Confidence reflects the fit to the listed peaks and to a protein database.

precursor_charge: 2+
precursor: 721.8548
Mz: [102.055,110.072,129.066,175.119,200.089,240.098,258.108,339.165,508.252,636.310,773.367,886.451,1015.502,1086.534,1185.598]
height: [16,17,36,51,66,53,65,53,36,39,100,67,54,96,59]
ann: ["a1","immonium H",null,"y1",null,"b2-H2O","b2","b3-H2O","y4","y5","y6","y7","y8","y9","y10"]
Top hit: EQVAELHQAFDR
Probability correct: 99%
Modified residues: none
Elemental formula: C62H95N19O21
Monoisotopic mass: 1441.6950 Da
Intensity explained: 87%
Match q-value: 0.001
Protein's organism: Rattus norvegicus
Neutral mass: 1441.695 Da

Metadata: Sample: Rattus norvegicus. Conditions of this sample: method: nanoLC-MS/MS, data-dependent acquisition, label-free. Protease used: trypsin.